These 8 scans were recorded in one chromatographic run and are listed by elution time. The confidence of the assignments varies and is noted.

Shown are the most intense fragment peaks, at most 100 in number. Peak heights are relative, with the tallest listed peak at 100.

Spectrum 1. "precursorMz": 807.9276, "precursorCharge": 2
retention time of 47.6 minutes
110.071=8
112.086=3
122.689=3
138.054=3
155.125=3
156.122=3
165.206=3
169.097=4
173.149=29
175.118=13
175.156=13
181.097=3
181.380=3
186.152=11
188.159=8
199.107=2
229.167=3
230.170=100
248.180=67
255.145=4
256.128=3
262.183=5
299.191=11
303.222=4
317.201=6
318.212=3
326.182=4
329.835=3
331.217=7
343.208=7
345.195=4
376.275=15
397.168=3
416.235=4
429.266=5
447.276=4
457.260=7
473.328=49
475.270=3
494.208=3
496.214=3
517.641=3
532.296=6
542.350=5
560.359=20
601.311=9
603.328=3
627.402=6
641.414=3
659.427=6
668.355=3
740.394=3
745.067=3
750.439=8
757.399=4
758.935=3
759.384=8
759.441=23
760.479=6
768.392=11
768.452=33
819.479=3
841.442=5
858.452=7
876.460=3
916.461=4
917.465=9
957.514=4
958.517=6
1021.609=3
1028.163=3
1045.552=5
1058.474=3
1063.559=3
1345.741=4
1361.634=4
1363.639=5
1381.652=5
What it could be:
  [TMT6plex]-SGTGAT[Phospho]ATVSPK[TMT6plex] (confidence 98%)
Mass error: -1.5 ppm
Bonds covered: 9 of 11
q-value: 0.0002
Protein: Actin-histidine N-methyltransferase (SETD3, Q86TU7)
Measured neutral mass: 1613.841 Da
Fragment matches: 230.170 whole tag; 317.201 b(1); 376.275 y(1); 447.276 a(3); 457.260 b(3)-H2O; 473.328 y(2); 475.270 b(3); 532.296 b(4); 542.350 y(3)-H2O; 560.359 y(3); 603.328 b(5); 641.414 y(4)-H2O; 659.427 y(4); 757.399 b(7)-H3PO4; 758.935 parent-H3PO4²⁺; 760.479 y(5); 858.452 b(8)-H3PO4; 957.514 b(9)-H3PO4

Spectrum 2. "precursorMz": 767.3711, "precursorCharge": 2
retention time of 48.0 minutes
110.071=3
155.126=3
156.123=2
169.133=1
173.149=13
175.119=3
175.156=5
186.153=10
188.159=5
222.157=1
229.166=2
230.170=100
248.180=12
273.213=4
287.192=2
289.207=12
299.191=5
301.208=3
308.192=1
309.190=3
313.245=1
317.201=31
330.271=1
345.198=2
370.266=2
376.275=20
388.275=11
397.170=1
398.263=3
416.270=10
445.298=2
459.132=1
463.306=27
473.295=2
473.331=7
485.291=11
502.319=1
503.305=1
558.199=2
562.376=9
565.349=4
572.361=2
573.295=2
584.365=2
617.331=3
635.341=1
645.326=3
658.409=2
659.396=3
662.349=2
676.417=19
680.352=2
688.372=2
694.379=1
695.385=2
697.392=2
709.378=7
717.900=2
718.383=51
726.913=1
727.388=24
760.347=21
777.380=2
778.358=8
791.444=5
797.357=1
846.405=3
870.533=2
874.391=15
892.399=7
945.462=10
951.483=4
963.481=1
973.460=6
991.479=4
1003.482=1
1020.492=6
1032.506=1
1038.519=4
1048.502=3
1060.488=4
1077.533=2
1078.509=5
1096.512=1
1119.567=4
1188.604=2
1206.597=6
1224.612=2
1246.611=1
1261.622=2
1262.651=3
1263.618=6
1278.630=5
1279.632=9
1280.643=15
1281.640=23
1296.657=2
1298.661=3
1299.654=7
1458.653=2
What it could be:
  [TMT6plex]-SVS[Phospho]C[Carbamidomethyl]DNVSK[TMT6plex] (confidence 99%)
Mass error: -2.3 ppm
Bonds covered: 8 of 8
Protein: Integrator complex subunit 12 (INTS12, Q96CB8)
Measured neutral mass: 1532.728 Da
Fragment matches: 230.170 whole tag; 289.207 a(1); 317.201 b(1); 376.275 y(1); 388.275 a(2); 398.263 b(2)-H2O; 416.270 b(2); 445.298 y(2)-H2O; 463.306 y(2); 485.291 b(3)-H3PO4; 562.376 y(3); 645.326 b(4)-H3PO4; 658.409 y(4)-H2O; 659.396 y(4)-NH3; 676.417 y(4); 718.383 parent-H3PO4²⁺; 760.347 b(5)-H3PO4; 791.444 y(5); 874.391 b(6)-H3PO4; 951.483 y(6); 973.460 b(7)-H3PO4; 1020.492 y(7)-H3PO4; 1060.488 b(8)-H3PO4; 1119.567 y(8)-H3PO4

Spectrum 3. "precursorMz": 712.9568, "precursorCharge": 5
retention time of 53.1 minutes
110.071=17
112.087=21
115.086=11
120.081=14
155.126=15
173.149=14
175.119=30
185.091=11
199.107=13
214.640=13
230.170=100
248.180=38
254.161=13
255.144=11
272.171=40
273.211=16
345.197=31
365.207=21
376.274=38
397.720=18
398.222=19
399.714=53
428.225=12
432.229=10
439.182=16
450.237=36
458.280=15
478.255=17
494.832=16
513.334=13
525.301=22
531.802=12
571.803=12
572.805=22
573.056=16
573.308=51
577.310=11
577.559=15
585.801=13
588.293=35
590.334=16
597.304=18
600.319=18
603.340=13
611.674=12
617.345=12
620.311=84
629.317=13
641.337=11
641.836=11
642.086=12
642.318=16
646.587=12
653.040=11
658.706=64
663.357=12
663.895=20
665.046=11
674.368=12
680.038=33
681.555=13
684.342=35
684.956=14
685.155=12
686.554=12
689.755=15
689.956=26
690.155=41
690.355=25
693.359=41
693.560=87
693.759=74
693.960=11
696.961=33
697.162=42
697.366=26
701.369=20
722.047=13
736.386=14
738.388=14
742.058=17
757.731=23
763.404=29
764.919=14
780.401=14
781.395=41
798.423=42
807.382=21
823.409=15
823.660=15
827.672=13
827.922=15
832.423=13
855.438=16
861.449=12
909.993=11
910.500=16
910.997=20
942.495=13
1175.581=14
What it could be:
  [TMT6plex]-DLDRPESQS[Phospho]PK[TMT6plex]RPPEDFETPSGERPR (confidence 90%)
  [TMT6plex]-DLDRPES[Phospho]QSPK[TMT6plex]RPPEDFETPSGERPR (confidence 10%)
The peaks do not settle the modification site.
Mass error: +0.4 ppm
Bonds covered: 15 of 25
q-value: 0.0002
Protein: General transcription factor 3C polypeptide 2 (GTF3C2, Q8WUA4)
Measured neutral mass: 3559.748 Da
Fragment matches for the first candidate: 112.087 R-NH3 immonium; 120.081 F immonium; 175.119 y(1); 214.640 y(3)²⁺; 230.170 whole tag; 254.161 y(2)-H2O; 255.144 y(2)-NH3; 272.171 y(2); 345.197 b(1); 365.207 b(4)²⁺; 399.714 y(7)²⁺; 439.182 PPED internal; 450.237 y(8)²⁺; 458.280 b(2); 478.255 b(6)²⁺; 573.308 b(3); 585.801 b(8)²⁺; 588.293 y(10)²⁺; 597.304 y(5)-NH3; 620.311 b(9)-H3PO4²⁺; 684.342 y(6)-NH3; 693.359 parent-H3PO4⁵⁺; 693.560 parent-H3PO4⁵⁺ M+1; 693.759 parent-H3PO4⁵⁺ M+2; 693.960 parent-H3PO4⁵⁺ M+3; 701.369 y(6); 742.058 y(17)³⁺; 781.395 y(7)-NH3; 798.423 y(7); 807.382 y(14)²⁺; 1175.581 y(10)

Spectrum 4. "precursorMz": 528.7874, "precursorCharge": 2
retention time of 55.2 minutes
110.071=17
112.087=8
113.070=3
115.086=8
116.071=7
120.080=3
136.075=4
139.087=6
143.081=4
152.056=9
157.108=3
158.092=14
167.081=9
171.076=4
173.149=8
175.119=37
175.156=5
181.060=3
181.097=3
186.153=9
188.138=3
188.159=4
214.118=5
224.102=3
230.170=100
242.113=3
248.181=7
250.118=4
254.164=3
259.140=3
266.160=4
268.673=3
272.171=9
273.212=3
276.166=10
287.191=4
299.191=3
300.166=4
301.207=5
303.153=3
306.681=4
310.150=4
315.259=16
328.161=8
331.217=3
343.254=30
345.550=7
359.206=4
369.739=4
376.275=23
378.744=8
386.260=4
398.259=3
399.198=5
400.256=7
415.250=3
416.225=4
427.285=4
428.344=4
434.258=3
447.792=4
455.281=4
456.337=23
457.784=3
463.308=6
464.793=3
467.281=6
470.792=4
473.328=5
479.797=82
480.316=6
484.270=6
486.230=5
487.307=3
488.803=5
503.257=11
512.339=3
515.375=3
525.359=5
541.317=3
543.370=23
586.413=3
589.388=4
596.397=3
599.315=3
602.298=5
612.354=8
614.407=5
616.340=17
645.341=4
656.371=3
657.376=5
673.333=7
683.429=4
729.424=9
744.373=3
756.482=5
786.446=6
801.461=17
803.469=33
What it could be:
  [TMT6plex]-LLSAS[Phospho]TR (confidence 98%)
Mass error: +2.2 ppm
Bonds covered: 6 of 6
Protein: Cytospin-B (SPECC1, Q5M775)
Measured neutral mass: 1055.560 Da
Fragment matches: 112.087 R-NH3 immonium; 157.108 y(1)-H2O; 158.092 y(1)-NH3; 175.119 y(1); 230.170 whole tag; 259.140 y(2)-NH3; 276.166 y(2); 315.259 a(1); 343.254 b(1); 416.225 y(4)-H3PO4; 428.344 a(2); 456.337 b(2); 479.797 parent-H3PO4²⁺; 503.257 y(5)-H3PO4; 515.375 a(3); 525.359 b(3)-H2O; 543.370 b(3); 586.413 a(4); 596.397 b(4)-H2O; 614.407 b(4); 616.340 y(6)-H3PO4; 683.429 b(5)-H3PO4

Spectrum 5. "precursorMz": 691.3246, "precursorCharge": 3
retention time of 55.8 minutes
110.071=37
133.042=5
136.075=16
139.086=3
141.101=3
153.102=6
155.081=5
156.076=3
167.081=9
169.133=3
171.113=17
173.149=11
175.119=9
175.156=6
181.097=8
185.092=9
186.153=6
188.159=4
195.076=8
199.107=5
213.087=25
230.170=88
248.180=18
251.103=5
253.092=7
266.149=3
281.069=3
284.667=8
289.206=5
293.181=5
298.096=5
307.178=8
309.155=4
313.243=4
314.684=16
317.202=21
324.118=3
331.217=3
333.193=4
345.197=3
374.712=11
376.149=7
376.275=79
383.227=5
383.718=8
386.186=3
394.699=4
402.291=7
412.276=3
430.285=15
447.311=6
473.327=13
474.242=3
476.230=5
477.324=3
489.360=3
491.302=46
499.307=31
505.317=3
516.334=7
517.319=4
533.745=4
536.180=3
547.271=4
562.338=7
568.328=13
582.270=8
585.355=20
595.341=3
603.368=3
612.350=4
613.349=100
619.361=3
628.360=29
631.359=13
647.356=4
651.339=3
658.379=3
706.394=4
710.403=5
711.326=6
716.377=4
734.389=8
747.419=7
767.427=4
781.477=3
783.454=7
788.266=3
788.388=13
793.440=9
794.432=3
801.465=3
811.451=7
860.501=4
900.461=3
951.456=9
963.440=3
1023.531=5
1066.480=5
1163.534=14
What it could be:
  [TMT6plex]-SLS[Phospho]NPTPDYC[Carbamidomethyl]HDK[TMT6plex] (confidence 55%)
  [TMT6plex]-SLSNPT[Phospho]PDYC[Carbamidomethyl]HDK[TMT6plex] (confidence 45%)
The peaks do not settle the modification site.
Protein: Outer kinetochore KNL1 complex subunit KNL1 (KNL1, Q8NG31)
Measured neutral mass: 2070.952 Da
Fragment matches for the first candidate: 110.071 H immonium; 133.042 C(cam) immonium; 136.075 Y immonium; 171.113 PT-CO internal; 181.097 PT-H2O internal; 185.092 PD-CO internal; 199.107 PT internal; 213.087 PD internal; 230.170 whole tag; 253.092 HD internal; 289.206 a(1); 298.096 C[Carbamidomethyl]H internal; 314.684 y(3)²⁺; 317.202 b(1); 376.149 PDY internal; 376.275 y(1); 386.186 y(4)-NH3²⁺; 394.699 y(4)²⁺; 402.291 a(2); 412.276 b(2)-H2O; 430.285 b(2); 476.230 y(5)²⁺; 491.302 y(2); 499.307 b(3)-H3PO4; 533.745 y(6)²⁺; 536.180 PDYC[Carbamidomethyl] internal; 582.270 y(7)²⁺; 613.349 b(4)-H3PO4; 628.360 y(3); 710.403 b(5)-H3PO4; 711.326 b(4); 788.266 PDYC[Carbamidomethyl]HD internal; 788.388 y(4); 811.451 b(6)-H3PO4; 951.456 y(5); 1023.531 b(8)-H3PO4; 1066.480 y(6); 1163.534 y(7)

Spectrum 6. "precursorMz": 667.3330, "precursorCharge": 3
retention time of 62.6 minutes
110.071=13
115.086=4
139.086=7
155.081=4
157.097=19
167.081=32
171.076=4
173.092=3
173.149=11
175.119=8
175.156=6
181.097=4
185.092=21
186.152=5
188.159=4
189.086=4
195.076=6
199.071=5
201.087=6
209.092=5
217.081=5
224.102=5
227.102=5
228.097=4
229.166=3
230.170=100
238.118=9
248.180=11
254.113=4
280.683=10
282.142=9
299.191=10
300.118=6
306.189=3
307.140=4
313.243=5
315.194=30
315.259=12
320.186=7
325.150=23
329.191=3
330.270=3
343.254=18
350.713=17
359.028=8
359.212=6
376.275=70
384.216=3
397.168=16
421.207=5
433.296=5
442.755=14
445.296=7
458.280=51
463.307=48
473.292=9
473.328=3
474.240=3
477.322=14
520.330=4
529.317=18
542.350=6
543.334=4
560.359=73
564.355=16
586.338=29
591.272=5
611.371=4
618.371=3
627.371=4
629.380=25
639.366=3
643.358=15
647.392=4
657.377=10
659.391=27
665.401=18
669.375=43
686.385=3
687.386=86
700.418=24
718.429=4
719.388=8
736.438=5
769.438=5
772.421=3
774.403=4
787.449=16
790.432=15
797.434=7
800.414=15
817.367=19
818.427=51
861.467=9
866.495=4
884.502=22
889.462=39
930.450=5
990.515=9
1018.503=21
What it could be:
  [TMT6plex]-IDAGTMAEPSAS[Phospho]PSK[TMT6plex] (confidence 75%)
  [TMT6plex]-IDAGTMAEPS[Phospho]ASPSK[TMT6plex] (confidence 25%)
The peaks do not settle the modification site.
Protein: Uncharacterized protein C9orf40 (C9orf40, Q8IXQ3)
Measured neutral mass: 1998.977 Da
Fragment matches for the first candidate: 157.097 PS-CO internal; 167.081 PS-H2O internal; 173.092 AE-CO internal; 185.092 PS internal; 201.087 AE internal; 209.092 EP-H2O internal; 227.102 EP internal; 230.170 whole tag; 280.683 y(3)²⁺; 315.194 y(4)-H3PO4²⁺; 315.259 a(1); 343.254 b(1); 350.713 y(5)-H3PO4²⁺; 376.275 y(1); 442.755 y(7)-H3PO4²⁺; 445.296 y(2)-H2O; 458.280 b(2); 463.307 y(2); 529.317 b(3); 542.350 y(3)-H2O; 543.334 y(3)-NH3; 560.359 y(3); 586.338 b(4); 629.380 y(4)-H3PO4; 659.391 a(5); 669.375 b(5)-H2O; 687.386 b(5); 700.418 y(5)-H3PO4; 787.449 y(6)-H3PO4; 790.432 a(6); 800.414 b(6)-H2O; 818.427 b(6); 861.467 a(7); 884.502 y(7)-H3PO4; 889.462 b(7); 990.515 a(8); 1018.503 b(8)

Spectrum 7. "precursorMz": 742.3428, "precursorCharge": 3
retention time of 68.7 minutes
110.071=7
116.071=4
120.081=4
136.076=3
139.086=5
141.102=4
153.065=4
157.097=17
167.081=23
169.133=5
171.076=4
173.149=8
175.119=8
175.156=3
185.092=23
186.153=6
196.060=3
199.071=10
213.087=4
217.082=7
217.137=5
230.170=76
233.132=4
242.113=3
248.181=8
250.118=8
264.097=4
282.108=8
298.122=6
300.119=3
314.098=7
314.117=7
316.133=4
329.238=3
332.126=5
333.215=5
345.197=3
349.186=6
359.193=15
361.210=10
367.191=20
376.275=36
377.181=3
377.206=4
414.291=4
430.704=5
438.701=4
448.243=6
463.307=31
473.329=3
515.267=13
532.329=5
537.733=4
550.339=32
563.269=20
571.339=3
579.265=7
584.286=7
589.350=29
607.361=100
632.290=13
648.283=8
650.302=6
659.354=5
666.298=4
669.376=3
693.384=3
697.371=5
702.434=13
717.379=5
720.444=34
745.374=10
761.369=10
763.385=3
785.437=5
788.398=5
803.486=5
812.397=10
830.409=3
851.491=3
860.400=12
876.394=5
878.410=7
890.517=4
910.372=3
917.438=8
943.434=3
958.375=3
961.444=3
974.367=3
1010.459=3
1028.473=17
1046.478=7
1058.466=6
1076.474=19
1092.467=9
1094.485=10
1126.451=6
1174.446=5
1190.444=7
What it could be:
  [TMT6plex]-MSDSLDT[Phospho]DPSM[Oxidation]LGSSK[TMT6plex] (confidence 99%)
Mass error: +0.9 ppm
Bonds covered: 12 of 15
Protein: Ras-related protein Rab-3B (RAB3B, P20337)
Measured neutral mass: 2224.007 Da
Fragment matches: 157.097 PS-CO internal; 167.081 PS-H2O internal; 185.092 PS internal; 213.087 DP internal; 230.170 whole tag; 282.108 DPS-H2O internal; 300.119 DPS internal; 314.117 PSM[Oxidation]-H2O internal; 332.126 PSM[Oxidation] internal; 333.215 a(1); 361.210 b(1); 376.275 y(1); 448.243 b(2); 463.307 y(2); 532.329 y(3)-H2O; 550.339 y(3); 563.269 b(3); 589.350 y(4)-H2O; 607.361 y(4); 632.290 b(4)-H2O; 650.302 b(4); 702.434 y(5)-H2O; 720.444 y(5); 745.374 b(5)-H2O; 763.385 b(5); 803.486 y(6)-CH4SO; 860.400 b(6)-H2O; 878.410 b(6); 890.517 y(7)-CH4SO; 961.444 b(7)-H3PO4; 1076.474 b(8)-H3PO4; 1174.446 b(8)

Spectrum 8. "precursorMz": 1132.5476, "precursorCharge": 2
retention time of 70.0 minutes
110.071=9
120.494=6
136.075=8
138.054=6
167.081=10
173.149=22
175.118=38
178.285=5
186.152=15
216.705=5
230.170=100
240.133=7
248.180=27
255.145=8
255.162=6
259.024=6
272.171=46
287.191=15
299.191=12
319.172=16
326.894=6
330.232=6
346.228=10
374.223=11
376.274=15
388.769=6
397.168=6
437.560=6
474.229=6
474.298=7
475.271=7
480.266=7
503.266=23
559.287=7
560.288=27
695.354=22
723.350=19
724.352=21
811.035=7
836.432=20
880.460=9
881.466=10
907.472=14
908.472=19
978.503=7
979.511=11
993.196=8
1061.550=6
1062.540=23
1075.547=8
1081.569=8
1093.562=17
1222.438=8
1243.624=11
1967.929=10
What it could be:
  [TMT6plex]-GSEGYLAATYPTVGQTS[Phospho]PR (confidence 75%)
  [TMT6plex]-GSEGYLAAT[Phospho]YPTVGQTSPR (confidence 10%)
  [TMT6plex]-GSEGYLAATYPT[Phospho]VGQTSPR (confidence 10%)
  [TMT6plex]-GSEGYLAATYPTVGQT[Phospho]SPR (confidence 5%)
The peaks do not settle the modification site.
Protein: Neurofibromin (NF1, P21359)
Measured neutral mass: 2263.081 Da
Fragment matches for the first candidate: 136.075 Y immonium; 175.118 y(1); 230.170 whole tag; 255.145 y(2)-NH3; 272.171 y(2); 287.191 b(1); 346.228 a(2); 374.223 b(2); 475.271 a(3); 503.266 b(3); 560.288 b(4); 695.354 a(5); 723.350 b(5); 836.432 b(6); 907.472 b(7); 978.503 b(8); 1061.550 b(9)-H2O

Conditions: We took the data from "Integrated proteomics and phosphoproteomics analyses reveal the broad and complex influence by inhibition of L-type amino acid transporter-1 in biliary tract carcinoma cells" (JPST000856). organism=Homo sapiens. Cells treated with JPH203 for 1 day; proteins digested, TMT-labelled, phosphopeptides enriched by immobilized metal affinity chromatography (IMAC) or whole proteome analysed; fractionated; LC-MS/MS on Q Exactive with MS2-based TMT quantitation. The proteins had been digested by trypsin. Instrument = Q Exactive.